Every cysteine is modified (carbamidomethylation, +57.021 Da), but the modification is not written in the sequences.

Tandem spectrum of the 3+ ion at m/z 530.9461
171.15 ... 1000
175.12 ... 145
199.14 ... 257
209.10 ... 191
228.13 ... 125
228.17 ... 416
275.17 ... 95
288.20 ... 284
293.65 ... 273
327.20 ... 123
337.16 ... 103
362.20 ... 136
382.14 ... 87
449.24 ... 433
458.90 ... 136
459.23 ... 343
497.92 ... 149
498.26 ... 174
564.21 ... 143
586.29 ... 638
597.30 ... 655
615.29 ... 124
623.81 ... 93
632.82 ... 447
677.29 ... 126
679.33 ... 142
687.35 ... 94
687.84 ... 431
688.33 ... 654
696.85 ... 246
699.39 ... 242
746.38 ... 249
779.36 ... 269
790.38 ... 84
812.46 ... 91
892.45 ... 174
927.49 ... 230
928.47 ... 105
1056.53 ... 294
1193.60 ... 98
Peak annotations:
ion	m/z
y3 +GAK	275.17
y4 +S	362.20
y5 +S	449.24
y6 +H	586.29
y6 2+	293.65
y7 +I	699.39
y8 +I	812.46
y9 +D	927.49
y10 +E	1056.53
y11 +H	1193.60
y11 2+	597.30
y12 2+ +A	632.82
y13 2+ +Q	696.85
y14 2+ +V	746.38
y14 3+	497.92
b2 +VV	199.14
b3 +Q	327.20
b7	779.36
b8 +I	892.45
b13 2+	687.35
y12-H2O 2+	623.81
y13-H2O 2+	687.84
y13-NH3 2+	688.33
a2	171.15
AH internal	209.10
VQ internal	228.13
QAH internal	337.16
HED internal	382.14
y14 3+ isotope	498.26
Peptide matches: {"VVQAHEDIIHSSGAK": 0.99}
Elemental formula: C68H111N21O23 | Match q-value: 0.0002 | Neutral mass: 1589.816 Da | Order not shown by the fragments: A14-K15

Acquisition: Organism of origin: Equus caballus. The sample: material: spermatozoa (semen pellet). The digest was prepared with trypsin. Acquisition details: instrument Q Exactive HF, fragmentation HCD.